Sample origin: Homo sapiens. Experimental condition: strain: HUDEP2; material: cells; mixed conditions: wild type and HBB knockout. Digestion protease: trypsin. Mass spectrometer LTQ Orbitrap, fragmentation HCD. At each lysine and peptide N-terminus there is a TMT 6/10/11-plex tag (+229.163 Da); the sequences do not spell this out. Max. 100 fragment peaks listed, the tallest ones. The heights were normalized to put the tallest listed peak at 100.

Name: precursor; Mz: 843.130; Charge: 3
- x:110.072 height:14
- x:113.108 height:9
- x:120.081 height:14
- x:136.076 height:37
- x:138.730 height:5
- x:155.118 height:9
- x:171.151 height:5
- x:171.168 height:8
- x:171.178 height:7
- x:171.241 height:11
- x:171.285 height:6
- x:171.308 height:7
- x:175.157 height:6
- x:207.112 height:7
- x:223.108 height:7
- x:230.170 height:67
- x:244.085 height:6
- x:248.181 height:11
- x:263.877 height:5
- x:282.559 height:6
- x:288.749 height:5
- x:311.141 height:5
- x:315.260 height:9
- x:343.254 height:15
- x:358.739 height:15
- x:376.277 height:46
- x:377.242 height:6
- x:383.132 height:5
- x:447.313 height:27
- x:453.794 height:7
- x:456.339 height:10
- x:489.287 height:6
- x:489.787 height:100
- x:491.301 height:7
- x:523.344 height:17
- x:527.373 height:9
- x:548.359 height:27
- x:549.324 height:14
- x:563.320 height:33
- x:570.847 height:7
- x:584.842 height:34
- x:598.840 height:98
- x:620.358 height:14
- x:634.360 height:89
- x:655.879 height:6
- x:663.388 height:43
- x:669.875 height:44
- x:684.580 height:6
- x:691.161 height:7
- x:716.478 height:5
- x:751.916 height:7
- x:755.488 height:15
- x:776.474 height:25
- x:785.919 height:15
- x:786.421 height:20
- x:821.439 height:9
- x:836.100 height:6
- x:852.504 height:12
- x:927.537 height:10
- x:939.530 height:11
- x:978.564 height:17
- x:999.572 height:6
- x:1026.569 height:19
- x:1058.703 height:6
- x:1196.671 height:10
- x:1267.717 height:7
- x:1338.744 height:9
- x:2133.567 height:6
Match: KEFDFAAAYSYLDTAK [very strong, 99%]
Elemental formula: C110[13C]12H182N21[15N]3O33; Calculated monoisotopic mass: 2526.3615 Da; Protein match: Secernin-3 (SCRN3, Q0VDG4); Position in protein: 217-232; Observed mass: 2526.368 Da
Peak identities: 120.081 immonium F, 136.076 immonium Y, 230.170 cleaved tag, 358.739 b2(2+), 376.277 y1, 447.313 y2, 489.787 b4(2+), 548.359 y3, 563.320 b5(2+), 598.840 b6(2+), 634.360 b7(2+), 663.388 y4, 669.875 b8(2+), 716.478 b2, 776.474 y5, 785.919 b10-H2O(2+), 786.421 b10-NH3(2+), 939.530 y6, 978.564 b4, 1026.569 y7, 1196.671 b6, 1267.717 b7, 1338.744 b8